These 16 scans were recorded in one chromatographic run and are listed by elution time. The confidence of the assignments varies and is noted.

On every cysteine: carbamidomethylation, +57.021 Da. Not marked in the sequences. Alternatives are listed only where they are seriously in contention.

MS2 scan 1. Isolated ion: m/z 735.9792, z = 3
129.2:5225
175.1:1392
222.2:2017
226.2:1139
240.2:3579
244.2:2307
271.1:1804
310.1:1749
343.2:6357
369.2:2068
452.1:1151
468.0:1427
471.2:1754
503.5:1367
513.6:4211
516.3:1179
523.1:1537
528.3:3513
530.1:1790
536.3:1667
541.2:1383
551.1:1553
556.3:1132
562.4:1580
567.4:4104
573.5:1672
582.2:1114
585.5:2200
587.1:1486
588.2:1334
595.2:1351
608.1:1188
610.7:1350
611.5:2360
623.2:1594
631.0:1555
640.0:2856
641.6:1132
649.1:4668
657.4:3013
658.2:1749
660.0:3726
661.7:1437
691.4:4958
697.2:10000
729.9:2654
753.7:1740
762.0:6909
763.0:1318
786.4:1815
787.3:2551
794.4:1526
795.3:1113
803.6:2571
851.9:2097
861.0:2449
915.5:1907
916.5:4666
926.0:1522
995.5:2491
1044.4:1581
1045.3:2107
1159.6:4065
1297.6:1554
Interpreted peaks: y1 +R = 175.1, y3 +PA = 343.2, y4 +K = 471.2, y5 +G = 528.3, y6 +E = 657.4, y7 +E = 786.4, y8 +E = 915.5, y9 +E = 1044.4, y9^2+ = 523.1, y10 +D = 1159.6, y11^2+ +H = 649.1, y13^2+ +PE = 762.0, y14-H3PO4^2+ = 803.6, y15-H3PO4^2+ = 861.0, b2-H2O = 240.2, b3-H2O = 369.2, precursor-H2O^3+ = 729.9
Top hit: EKEDT[+79.9663]PEHDEEEEGKPAR via the M+1 peak, 99%
Modified residues: phosphorylation on T5
Order not fixed by the main ion series: E1-T5, P6-E7, P16-A17

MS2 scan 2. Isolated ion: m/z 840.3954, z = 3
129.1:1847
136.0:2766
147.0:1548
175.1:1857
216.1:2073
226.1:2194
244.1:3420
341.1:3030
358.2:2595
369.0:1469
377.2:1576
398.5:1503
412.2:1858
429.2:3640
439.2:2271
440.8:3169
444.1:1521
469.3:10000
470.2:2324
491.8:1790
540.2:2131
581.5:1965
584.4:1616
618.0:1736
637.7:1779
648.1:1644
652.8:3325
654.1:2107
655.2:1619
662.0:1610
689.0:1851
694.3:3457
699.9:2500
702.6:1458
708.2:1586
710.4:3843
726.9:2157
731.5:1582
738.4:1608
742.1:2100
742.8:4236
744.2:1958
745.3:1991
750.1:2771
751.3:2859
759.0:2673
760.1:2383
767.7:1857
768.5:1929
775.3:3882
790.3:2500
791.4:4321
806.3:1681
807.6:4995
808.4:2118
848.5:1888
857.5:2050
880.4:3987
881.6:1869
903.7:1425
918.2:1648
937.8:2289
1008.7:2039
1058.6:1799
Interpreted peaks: y1 +K = 147.0, y4 +PPQ = 469.3, y8 = 880.4, y10 +GA = 1008.7, b2 +NE = 244.1, b3 +N = 358.2, b4 +A = 429.2, y1-H2O = 129.1, b2-H2O = 226.1, b3-NH3 = 341.1, b4-NH3 = 412.2, b16-H2O^2+ = 775.3, a2 = 216.1, precursor-H3PO4^3+ = 807.6, y4 isotope = 470.2
Top hit: NENAVSTDTST[+79.9663]PAAAGAPEGKPPQK via the M+1 peak, 40% / NENAVSTDTS[+79.9663]TPAAAGAPEGKPPQK via the M+1 peak, 20% / NENAVS[+79.9663]TDTSTPAAAGAPEGKPPQK via the M+1 peak, 15% / NENAVST[+79.9663]DTSTPAAAGAPEGKPPQK via the M+1 peak, 10%

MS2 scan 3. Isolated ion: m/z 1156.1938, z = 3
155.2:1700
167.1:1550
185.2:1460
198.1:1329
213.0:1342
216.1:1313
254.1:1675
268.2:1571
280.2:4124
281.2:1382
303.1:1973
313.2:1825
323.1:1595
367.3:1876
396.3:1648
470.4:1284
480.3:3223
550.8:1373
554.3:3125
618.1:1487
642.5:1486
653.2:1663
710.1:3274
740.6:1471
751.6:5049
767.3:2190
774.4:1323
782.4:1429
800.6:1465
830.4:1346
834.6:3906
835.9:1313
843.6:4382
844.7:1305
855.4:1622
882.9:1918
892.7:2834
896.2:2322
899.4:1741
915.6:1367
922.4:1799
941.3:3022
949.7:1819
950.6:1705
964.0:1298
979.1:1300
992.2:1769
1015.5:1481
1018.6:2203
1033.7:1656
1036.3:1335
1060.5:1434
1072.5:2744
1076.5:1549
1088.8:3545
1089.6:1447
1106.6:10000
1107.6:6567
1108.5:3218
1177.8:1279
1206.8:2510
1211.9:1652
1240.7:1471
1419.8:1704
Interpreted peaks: y2 +QR = 303.1, y4 +NH = 554.3, y5 +V = 653.2, y6 +E = 782.4, y9 +PNL = 1106.6, y10^2+ +K = 618.1, y12^2+ +PS = 710.1, y13^2+ +T[+79.9663] = 800.6, y15^2+ +PS = 892.7, y13-H3PO4^2+ = 751.6, b3-H3PO4 = 280.2, b4-H3PO4 = 367.3, b11-H3PO4 = 1072.5, b19-H2O^2+ = 1015.5, y17-H3PO4^2+ or y16^2+ = 949.7, y9 isotope = 1107.6
Top hit: S[+79.9663]LPSSSTTNTNSNVPDPST[+79.9663]PSKPNLEVNHQR via the M+1 peak, 30% / SLPS[+79.9663]SSTTNTNSNVPDPST[+79.9663]PSKPNLEVNHQR via the M+1 peak, 10% / SLPSSS[+79.9663]TTNTNSNVPDPST[+79.9663]PSKPNLEVNHQR via the M+1 peak, 10% / SLPSS[+79.9663]STTNTNSNVPDPST[+79.9663]PSKPNLEVNHQR via the M+1 peak, 5%

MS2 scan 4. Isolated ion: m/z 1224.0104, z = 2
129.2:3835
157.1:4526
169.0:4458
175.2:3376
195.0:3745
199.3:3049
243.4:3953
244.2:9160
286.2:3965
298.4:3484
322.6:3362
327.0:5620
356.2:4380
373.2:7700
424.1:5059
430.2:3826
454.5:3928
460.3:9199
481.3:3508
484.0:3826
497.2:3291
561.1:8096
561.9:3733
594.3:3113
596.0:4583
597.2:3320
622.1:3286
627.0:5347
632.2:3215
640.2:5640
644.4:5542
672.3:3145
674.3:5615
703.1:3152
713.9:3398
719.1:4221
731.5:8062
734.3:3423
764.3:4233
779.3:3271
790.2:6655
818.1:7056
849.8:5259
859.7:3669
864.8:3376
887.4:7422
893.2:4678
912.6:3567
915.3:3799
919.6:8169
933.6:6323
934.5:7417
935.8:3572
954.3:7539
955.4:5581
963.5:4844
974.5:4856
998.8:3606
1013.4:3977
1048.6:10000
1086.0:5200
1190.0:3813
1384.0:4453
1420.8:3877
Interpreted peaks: y1 +R = 175.2, y3 +PT = 373.2, y4 +S = 460.3, y5 +T = 561.1, y6 +L = 674.3, y7 +G = 731.5, y9 +TT = 933.6, y10 +D = 1048.6, y13 +ENE = 1420.8, b2 +NE = 244.2, b5 +S[+79.9663]ND = 640.2, y1-H2O = 157.1, b5-H2O = 622.1, y5 isotope = 561.9
Top hit: NES[+79.9663]NDAEVSENEDTTGLTSPTR via the M+1 peak, 75% / NESNDAEVS[+79.9663]ENEDTTGLTSPTR via the M+1 peak, 20%

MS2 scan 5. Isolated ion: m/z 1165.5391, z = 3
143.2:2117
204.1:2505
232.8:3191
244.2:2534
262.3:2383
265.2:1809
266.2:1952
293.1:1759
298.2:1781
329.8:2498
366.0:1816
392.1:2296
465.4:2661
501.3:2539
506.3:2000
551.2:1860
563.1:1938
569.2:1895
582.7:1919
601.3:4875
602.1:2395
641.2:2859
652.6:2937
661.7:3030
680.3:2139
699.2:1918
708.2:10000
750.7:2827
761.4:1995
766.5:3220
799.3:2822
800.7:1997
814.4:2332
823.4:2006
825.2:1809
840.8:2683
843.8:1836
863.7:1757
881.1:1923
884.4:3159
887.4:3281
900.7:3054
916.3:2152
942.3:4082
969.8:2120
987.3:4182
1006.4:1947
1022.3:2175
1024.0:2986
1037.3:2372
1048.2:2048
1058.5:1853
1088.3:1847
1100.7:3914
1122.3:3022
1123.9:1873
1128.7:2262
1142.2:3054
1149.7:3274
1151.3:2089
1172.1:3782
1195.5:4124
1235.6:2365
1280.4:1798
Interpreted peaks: y5 = 601.3, y7 +PT = 799.3, y8 +T = 900.7, y10 +SL = 1100.7, b2 +HQ = 266.2, b5 +M[+15.9949]DL = 641.2, b9 = 987.3, b10 +A = 1058.5, b14^2+ = 708.2, b6-H2O = 680.3, y5 isotope = 602.1
Top hit: HQM[+15.9949]DLGDSSANGNANGASAPN[+0.9840]GPTISLTPTPNENK, 35% / HQM[+15.9949]DLGDSSANGNAN[+0.9840]GASAPNGPTISLTPTPNENK, 20% / HQM[+15.9949]DLGDSSAN[+0.9840]GNANGASAPNGPTISLTPTPNENK, 15% / HQM[+15.9949]DLGDSSANGN[+0.9840]ANGASAPNGPTISLTPTPNENK, 5%

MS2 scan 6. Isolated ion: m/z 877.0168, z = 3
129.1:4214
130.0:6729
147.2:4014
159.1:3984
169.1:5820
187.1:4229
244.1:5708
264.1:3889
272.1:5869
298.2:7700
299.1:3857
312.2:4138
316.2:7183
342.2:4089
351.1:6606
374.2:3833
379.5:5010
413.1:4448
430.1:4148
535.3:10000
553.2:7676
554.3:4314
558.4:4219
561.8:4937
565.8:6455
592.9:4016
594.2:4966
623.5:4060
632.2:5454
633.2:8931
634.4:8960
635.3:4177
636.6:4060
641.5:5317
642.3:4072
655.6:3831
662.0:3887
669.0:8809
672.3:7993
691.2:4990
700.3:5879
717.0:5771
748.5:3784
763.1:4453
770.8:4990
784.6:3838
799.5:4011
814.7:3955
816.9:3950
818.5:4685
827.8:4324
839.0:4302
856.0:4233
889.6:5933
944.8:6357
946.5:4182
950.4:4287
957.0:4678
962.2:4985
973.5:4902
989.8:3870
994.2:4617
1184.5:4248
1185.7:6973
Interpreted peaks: y1 +K = 147.2, y3 +AR = 374.2, y5 +EE = 632.2, y7 +AD = 818.5, y8 +A = 889.6, y15^2+ = 944.8, b2 +EG = 187.1, b3 +E = 316.2, b6 +VEP = 641.5, a2 = 159.1
Top hit: EGEVEPVDM[+15.9949]Y[+79.9663]T[+79.9663]PDTAADEEARK via the M+1 peak, 55% / EGEVEPVDM[+15.9949]YT[+79.9663]PDT[+79.9663]AADEEARK via the M+1 peak, 25% / EGEVEPVDM[+15.9949]Y[+79.9663]TPDT[+79.9663]AADEEARK via the M+1 peak, 10%

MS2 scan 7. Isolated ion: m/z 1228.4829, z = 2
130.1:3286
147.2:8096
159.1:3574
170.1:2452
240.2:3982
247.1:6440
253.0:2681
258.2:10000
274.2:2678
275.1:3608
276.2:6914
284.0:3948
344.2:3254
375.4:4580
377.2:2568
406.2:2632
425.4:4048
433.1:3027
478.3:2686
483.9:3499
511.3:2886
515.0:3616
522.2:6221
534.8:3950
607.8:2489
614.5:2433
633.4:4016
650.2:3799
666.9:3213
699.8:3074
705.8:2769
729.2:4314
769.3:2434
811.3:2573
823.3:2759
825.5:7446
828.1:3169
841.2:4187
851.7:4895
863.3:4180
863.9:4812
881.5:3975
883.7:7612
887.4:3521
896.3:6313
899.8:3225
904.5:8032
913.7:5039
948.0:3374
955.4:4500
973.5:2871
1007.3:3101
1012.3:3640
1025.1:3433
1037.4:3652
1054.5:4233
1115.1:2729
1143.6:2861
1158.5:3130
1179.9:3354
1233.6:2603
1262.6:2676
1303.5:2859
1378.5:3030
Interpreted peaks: y1 +K = 147.2, y2 +E = 276.2, y3 +V = 375.4, y4 +F = 522.2, y5 +Q = 650.2, b2 +EQ = 258.2, b7 = 863.3, b2-H2O = 240.2, b3-H2O = 377.2, b10-NH3 = 1233.6, imm. W = 159.1
Top hit: EQHHEDSEEEDSWS[+79.9663]QFVEK via the M+1 peak, 40% / EQHHEDSEEEDS[+79.9663]WSQFVEK via the M+1 peak, 35% / EQHHEDS[+79.9663]EEEDSWSQFVEK via the M+1 peak, 5%

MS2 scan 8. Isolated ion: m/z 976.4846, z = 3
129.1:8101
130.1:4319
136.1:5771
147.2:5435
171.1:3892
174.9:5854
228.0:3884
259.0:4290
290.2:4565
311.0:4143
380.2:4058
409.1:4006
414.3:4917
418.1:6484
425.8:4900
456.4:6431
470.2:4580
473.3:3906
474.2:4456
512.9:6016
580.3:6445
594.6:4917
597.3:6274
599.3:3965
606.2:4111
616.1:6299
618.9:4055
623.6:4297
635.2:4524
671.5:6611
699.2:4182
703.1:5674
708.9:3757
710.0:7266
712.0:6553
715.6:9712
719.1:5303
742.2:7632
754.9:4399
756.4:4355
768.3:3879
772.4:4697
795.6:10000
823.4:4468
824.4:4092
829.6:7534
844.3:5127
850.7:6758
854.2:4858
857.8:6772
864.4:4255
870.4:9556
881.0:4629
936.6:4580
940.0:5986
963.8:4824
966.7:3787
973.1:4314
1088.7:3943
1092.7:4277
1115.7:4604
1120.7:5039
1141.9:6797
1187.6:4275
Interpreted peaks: y1 +K = 147.2, y4 +PSS = 418.1, y5 +T[+79.9663] = 599.3, y6 +I = 712.0, y8 +GT = 870.4, y18^2+ = 857.8, b4 = 409.1, b6 +ST = 597.3, b8 +II = 823.4, b14^2+ = 742.2, y1-H2O = 129.1, y8-H3PO4 = 772.4, imm. Y = 136.1
Top hit: SLAHSTIIYEPPSSSVSGATAGTIT[+79.9663]PSSK via the M+1 peak, 95%
Modified residues: phosphorylation on T25
Order not fixed by the main ion series: S1-H4, S5-T6, Y9-P11, P12-S14, S15-A21, G22-T23, P26-S28

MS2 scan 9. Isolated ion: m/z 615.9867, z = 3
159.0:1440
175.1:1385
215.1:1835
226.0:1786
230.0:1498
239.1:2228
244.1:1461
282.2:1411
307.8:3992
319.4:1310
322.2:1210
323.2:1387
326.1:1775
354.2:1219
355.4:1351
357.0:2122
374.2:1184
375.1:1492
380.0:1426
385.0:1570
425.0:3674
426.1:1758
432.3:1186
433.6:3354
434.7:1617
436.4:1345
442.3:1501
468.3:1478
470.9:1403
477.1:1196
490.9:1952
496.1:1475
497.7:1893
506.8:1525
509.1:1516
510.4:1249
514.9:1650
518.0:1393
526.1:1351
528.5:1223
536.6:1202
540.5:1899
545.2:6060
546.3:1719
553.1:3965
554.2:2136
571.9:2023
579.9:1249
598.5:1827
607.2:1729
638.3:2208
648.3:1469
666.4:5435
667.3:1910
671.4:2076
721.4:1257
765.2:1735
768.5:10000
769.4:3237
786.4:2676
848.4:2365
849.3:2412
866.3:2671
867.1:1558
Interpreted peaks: y1 +R = 175.1, y5 = 545.2, y8 +PGS[+79.9663] = 866.3, b2 +HT = 239.1, b3 +S = 326.1, b5 +VA = 496.1, b6 +G = 553.1, b7 +L = 666.4, b9^2+ +VT = 433.6, y6-H3PO4^2+ = 307.8, y8-H3PO4 = 768.5, b4 or b9-H2O^2+ = 425.0, y5 isotope = 546.3, b7 isotope = 667.3, y8 isotope = 867.1
Top hit: HTSVAGLVTIPGS[+79.9663]PTTAR via the M+1 peak, 95%
Modified residues: phosphorylation on S13
Order not fixed by the main ion series: H1-T2, V4-A5, V8-T9, P11-S13, P14-A17

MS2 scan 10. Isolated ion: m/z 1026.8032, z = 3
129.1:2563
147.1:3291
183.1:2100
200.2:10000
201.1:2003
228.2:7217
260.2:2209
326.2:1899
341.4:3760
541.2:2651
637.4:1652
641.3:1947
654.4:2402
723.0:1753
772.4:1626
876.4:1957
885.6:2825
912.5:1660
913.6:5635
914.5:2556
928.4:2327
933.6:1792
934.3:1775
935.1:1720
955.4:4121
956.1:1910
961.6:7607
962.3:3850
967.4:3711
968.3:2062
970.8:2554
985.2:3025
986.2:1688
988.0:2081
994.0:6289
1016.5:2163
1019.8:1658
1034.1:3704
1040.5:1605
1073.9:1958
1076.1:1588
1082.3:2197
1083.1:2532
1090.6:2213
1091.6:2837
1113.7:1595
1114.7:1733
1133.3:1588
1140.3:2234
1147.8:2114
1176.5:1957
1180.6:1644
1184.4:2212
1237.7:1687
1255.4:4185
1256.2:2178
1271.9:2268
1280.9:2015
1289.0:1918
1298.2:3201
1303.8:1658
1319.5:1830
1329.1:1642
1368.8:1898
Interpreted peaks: y1 +K = 147.1, y2 +I = 260.2, y8 = 913.6, y10 +SL = 1113.7, b2 +NL = 228.2, b3 +L = 341.4, b18^2+ = 1083.1, y1-H2O = 129.1, b15-H3PO4^2+ = 876.4, b18-H3PO4^2+ = 1034.1, b18-H2O^2+ = 1073.9, a2 = 200.2, precursor-H3PO4^3+ = 994.0, y8 isotope = 914.5
Top hit: NLLS[+79.9663]SSDS[+79.9663]RRNSQDEDSLPNNTNLIK via the M+1 peak, 10% / NLLSS[+79.9663]SDS[+79.9663]RRNSQDEDSLPNNTNLIK via the M+1 peak, 10% / NLLS[+79.9663]SSDSRRNS[+79.9663]QDEDSLPNNTNLIK via the M+1 peak, 10% / NLLSS[+79.9663]SDSRRNS[+79.9663]QDEDSLPNNTNLIK via the M+1 peak, 10%

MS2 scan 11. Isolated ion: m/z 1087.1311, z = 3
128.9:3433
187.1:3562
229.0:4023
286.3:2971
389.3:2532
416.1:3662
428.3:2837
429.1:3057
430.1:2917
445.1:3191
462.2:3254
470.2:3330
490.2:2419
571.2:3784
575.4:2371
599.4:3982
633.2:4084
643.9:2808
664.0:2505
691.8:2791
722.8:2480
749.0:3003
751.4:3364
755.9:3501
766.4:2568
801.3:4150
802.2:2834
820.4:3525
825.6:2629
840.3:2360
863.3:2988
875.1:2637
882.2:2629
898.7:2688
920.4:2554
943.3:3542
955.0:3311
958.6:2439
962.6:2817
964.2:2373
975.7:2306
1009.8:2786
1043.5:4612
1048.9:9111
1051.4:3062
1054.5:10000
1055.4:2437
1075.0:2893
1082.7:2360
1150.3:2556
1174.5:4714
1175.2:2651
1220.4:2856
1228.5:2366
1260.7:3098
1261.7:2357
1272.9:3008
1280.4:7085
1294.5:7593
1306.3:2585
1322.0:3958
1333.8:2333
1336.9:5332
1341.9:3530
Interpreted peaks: y4 = 462.2, y5 +I = 575.4, y15^2+ = 863.3, y16^2+ +N = 920.4, y18^2+ +DF = 1051.4, y22^2+ = 1322.0, b4 = 470.2, b6-H2O = 766.4, b10-H3PO4 = 1174.5, b21-H3PO4^2+ = 1220.4, b22-H2O^2+ = 1333.8, a1 or y1-H2O = 128.9, b14^2+ or b7-NH3 = 882.2, precursor-H3PO4^3+ = 1054.5
Top hit: RIEAFS[+79.9663]DEEDFNETDNDRADSFINNSK via the M+1 peak, 90%
Modified residues: phosphorylation on S6
Order not fixed by the main ion series: R1-A4, S6-E9, D10-F11, E13-F22, N24-K27

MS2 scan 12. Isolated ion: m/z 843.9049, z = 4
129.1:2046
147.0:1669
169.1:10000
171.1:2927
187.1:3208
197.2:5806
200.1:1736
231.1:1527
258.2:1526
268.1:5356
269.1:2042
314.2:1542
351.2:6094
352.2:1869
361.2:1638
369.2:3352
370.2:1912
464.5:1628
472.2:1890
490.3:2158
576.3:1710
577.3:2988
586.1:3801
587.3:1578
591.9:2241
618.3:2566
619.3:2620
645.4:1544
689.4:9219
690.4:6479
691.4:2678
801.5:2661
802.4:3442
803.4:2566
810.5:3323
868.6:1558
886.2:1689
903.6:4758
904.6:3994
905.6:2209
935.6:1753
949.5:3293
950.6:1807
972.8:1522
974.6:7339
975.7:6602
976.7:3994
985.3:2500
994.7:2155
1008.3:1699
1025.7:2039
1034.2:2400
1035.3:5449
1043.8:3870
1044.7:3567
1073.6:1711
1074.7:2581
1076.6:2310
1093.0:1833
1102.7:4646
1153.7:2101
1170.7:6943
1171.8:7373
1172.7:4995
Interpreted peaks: y1 +K = 147.0, y3 +TL = 361.2, y4 +E = 490.3, y5 +Q = 618.3, y6 +A = 689.4, y7 +I = 802.4, y8 +T = 903.6, y9 +A = 974.6, y10 +V = 1073.6, y11 +P = 1170.7, y11^2+ = 586.1, y19^2+ = 1034.2, b3 +KKG = 314.2, y11-NH3 = 1153.7, y19-H3PO4^2+ = 985.3, y1-H2O or b2^2+ = 129.1
Top hit: KKGSGEDDEEETETT[+79.9663]PTSTVPVATIAQETLK via the M+1 peak, 25% / KKGS[+79.9663]GEDDEEETETTPTSTVPVATIAQETLK via the M+1 peak, 20% / KKGSGEDDEEETETTPTS[+79.9663]TVPVATIAQETLK via the M+1 peak, 15% / KKGSGEDDEEETETTPT[+79.9663]STVPVATIAQETLK via the M+1 peak, 10%

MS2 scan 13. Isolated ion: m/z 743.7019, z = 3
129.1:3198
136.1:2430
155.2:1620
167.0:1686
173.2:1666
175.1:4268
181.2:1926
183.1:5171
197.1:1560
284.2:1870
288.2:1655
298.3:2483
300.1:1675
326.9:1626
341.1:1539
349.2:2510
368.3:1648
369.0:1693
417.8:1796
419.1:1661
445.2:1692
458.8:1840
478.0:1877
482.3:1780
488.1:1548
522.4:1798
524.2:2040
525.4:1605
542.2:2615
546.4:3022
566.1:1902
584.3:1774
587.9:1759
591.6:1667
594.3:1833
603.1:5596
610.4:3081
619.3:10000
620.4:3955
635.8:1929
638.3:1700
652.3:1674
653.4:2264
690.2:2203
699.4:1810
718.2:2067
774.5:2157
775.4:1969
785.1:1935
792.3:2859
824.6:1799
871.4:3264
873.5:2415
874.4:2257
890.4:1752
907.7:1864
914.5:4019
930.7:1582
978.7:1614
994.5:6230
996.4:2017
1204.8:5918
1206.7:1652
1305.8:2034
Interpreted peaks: y1 +R = 175.1, y4 +SLF = 522.4, y5 +P = 619.3, y8 +SCK = 994.5, y10 +PI = 1204.8, y10^2+ = 603.1, y11 +T = 1305.8, y11^2+ = 653.4, y12^2+ +E = 718.2, y13^2+ +I = 774.5, y15^2+ +PT = 873.5, y16-H3PO4^3+ = 610.4, b2-H2O = 183.1, b3-H2O = 284.2, b5-H3PO4 = 482.3, b12-H2O^2+ = 652.3, b18-H3PO4^2+ = 978.7, a2 = 173.2, y5 isotope = 620.4
Top hit: EATT[+79.9663]PTIETPISCKPSLFR via the M+1 peak, 80% / EAT[+79.9663]TPTIETPISCKPSLFR via the M+1 peak, 15%

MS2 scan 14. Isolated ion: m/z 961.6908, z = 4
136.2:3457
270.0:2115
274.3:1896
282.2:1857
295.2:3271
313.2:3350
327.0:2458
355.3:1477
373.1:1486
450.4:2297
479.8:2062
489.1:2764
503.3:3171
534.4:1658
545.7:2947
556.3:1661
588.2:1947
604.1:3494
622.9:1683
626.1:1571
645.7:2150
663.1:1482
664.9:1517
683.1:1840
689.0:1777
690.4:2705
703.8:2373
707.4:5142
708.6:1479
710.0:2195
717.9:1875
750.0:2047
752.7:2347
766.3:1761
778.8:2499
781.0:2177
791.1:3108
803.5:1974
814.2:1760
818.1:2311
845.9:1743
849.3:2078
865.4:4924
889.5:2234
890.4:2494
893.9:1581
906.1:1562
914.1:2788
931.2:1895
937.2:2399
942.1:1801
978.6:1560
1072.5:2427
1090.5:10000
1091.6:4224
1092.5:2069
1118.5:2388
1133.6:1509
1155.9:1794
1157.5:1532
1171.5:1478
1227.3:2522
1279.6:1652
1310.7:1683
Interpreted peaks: y6 = 707.4, y10 = 1090.5, b16^2+ = 978.6, y6-NH3 = 690.4, y8-NH3 = 889.5, y10-H2O = 1072.5, b10-H2O = 1171.5, precursor-H3PO4^4+ = 937.2, imm. Y = 136.2, y6 isotope = 708.6, y10 isotope = 1091.6
Top hit: WTNDHPSS[+79.9663]PSQYQYPSQPALSTSIPSQAPSFSNR via the M+1 peak, 20% / WTNDHPSSPSQY[+79.9663]QYPSQPALSTSIPSQAPSFSNR via the M+1 peak, 20% / WTNDHPSSPSQYQY[+79.9663]PSQPALSTSIPSQAPSFSNR via the M+1 peak, 15% / WT[+79.9663]NDHPSSPSQYQYPSQPALSTSIPSQAPSFSNR via the M+1 peak, 10%

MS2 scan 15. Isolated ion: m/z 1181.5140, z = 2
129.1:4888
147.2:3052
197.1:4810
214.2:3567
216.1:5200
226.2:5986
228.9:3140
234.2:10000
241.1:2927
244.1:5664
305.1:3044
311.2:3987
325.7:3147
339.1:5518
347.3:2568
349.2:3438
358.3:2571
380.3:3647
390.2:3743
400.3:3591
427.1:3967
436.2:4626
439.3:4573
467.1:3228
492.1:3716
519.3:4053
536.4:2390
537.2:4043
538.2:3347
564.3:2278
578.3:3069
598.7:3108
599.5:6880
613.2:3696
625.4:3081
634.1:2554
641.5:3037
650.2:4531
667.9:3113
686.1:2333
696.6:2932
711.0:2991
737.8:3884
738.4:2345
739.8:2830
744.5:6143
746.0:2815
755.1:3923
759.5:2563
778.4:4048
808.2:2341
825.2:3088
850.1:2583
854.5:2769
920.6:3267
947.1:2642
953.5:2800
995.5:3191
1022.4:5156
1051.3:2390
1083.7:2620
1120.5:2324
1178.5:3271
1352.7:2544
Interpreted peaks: y1 +K = 147.2, y2 +S = 234.2, y3 +D = 349.2, y4 +S = 436.2, y5 +T = 537.2, y6 +I = 650.2, y10 = 1022.4, y12^2+ +ED = 634.1, b5 = 599.5, y1-H2O = 129.1, y11-NH3 = 1120.5, b3-NH3 = 339.1, b7-NH3 = 850.1, a2 = 214.2
Top hit: QINENT[+79.9663]SDLEDGVESITSDSK via the M+1 peak, 55% / QINENTS[+79.9663]DLEDGVESITSDSK via the M+1 peak, 40%

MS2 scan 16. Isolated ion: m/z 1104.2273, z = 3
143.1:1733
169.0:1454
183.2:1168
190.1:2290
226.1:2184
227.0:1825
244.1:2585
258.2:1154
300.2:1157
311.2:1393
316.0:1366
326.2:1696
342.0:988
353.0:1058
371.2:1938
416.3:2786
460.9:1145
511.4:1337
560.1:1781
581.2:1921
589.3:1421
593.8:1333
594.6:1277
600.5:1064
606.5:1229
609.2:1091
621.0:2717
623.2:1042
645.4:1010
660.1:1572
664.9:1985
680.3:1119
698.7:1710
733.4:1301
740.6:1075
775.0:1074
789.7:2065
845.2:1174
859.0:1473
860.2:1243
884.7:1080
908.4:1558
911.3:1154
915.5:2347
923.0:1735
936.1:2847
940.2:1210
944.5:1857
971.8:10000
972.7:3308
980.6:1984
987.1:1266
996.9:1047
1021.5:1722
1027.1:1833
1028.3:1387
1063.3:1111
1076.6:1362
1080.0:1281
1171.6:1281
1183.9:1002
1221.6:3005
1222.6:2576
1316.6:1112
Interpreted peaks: y3 +LRK = 416.3, y22^2+ = 1183.9, y22^3+ = 789.7, b3 +VSG = 244.1, b9 = 944.5, y11-H3PO4 = 1221.6, b2-H2O = 169.0, b3-H2O = 226.1, b20-H2O^2+ = 987.1, y18^2+ or y19-H3PO4^2+ = 971.8
Top hit: VSGILEETDVVQPPSVGGILPHSGS[+79.9663]QDDLRK via the M+1 peak, 45% / VSGILEETDVVQPPSVGGILPHS[+79.9663]GSQDDLRK via the M+1 peak, 30%

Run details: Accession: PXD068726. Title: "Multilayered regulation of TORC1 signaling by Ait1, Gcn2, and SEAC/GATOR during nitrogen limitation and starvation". Species sampled: Saccharomyces cerevisiae. Proteolytic enzyme: trypsin. Mass spectrometer used: Orbitrap Fusion Lumos. MS2 resolution: low (0.5 m/z tolerance).